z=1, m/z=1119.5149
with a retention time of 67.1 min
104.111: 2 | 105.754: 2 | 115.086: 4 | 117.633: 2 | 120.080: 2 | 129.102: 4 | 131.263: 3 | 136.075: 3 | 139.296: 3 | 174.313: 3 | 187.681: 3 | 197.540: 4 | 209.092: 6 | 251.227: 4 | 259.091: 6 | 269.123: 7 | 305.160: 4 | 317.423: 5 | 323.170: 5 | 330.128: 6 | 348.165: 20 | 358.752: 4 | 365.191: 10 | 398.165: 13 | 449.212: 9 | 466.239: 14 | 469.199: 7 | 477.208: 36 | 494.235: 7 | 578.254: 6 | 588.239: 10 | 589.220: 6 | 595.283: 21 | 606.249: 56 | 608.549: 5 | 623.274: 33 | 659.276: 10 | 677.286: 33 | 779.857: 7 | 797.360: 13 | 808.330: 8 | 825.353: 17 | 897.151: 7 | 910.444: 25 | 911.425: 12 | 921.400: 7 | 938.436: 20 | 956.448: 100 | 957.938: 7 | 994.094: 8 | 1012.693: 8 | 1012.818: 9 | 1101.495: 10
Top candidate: [Gln->pyro-Glu]-QPREEAMLY, 0.99
Modifications: cyclisation to pyroglutamate on the N-terminus
Elemental formula: C49H74N12O16S
Calculated mass: 1118.5066 Da
Matched intensity: 53%
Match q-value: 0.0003
Source protein: Endoplasmic reticulum protein SC65 (P3H4, Q92791)
Residues: 351-359
Measured neutral mass: 1118.508 Da
Annotated peaks: 606.25 -> b5-NH3; 477.21 -> b4-NH3; 677.29 -> b6-NH3; 623.27 -> b5; 910.44 -> a8; 595.28 -> a5; 938.44 -> b8; 825.35 -> b7; 466.24 -> a4; 797.36 -> a7; 911.43 -> y7; 1101.50 -> precursor-H2O; 365.19 -> b3; 808.33 -> b7-NH3; 494.24 -> b4; 209.09 -> b2; 259.09 -> EE internal; 330.13 -> EEA internal; 136.08 -> Imm-Y

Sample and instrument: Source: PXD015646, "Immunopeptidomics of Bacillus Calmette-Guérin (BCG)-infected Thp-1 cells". Sample conditions: organism: Homo sapiens infected with Mycobacterium bovis BCG; strain: THP-1; material: macrophage-like cells (PMA-differentiated); treatment: infection with BCG-GFP; extract: HLA class I-bound peptides (W6/32 immunoprecipitation); fraction: pooled odd HPLC fractions. Protease digestion: not performed. Spectrometer: Orbitrap Fusion Lumos.